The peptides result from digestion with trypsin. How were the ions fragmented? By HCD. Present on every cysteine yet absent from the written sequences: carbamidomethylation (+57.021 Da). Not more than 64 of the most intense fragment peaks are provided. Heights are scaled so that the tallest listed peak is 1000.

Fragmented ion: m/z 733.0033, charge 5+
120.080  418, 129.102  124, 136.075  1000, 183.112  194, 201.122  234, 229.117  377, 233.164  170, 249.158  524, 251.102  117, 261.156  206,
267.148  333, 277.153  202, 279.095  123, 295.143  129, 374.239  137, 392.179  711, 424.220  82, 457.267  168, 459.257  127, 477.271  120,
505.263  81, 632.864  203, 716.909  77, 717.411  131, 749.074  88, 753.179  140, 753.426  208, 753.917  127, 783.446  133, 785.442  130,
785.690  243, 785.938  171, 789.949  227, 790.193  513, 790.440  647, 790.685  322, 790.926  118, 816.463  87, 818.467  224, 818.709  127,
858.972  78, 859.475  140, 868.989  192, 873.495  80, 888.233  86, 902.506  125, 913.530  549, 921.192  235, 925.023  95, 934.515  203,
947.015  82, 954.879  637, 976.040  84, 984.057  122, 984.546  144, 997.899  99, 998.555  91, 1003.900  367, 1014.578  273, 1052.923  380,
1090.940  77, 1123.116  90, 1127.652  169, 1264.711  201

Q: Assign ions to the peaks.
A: {"y3 +GGK": 261.156, "y4 +L": 374.239, "y7 +TLE": 717.411, "y9 +PV": 913.530, "y9(2+)": 457.267, "y10 +T": 1014.578, "y11 +L": 1127.652, "y12 +H": 1264.711, "y12(2+)": 632.864, "y16(2+)": 818.467, "y17(2+) +T": 868.989, "y18(2+) +M": 934.515, "y19(2+) +V": 984.057, "y27(3+)": 921.192, "y28(3+) +T": 954.879, "y29(3+) +F": 1003.900, "y30(3+) +F": 1052.923, "b2 +LD": 229.117, "b3 +Y": 392.179, "b4 +I": 505.263, "y1-H2O": 129.102, "a2": 201.122, "a4": 477.271, "internal-YI-CO": 249.158, "internal-DY-CO": 251.102, "internal-FF-CO": 267.148, "internal-YI": 277.153, "internal-DY": 279.095, "internal-FF": 295.143, "internal-YIF": 424.220, "immonium F": 120.080, "immonium Y": 136.075}

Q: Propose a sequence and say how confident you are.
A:
1) LDYIFFTGSPRVGKIVMTAATKHLTPVTLELGGK	0.99

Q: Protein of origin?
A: Aldehyde dehydrogenase family 3 member B2 (ALDH3B2, P48448), residues 100 to 133.

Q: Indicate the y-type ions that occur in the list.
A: y3, y4, y7, y9, y10, y11, y12, y16, y17, y18, y19, y27, y28, y29 and y30.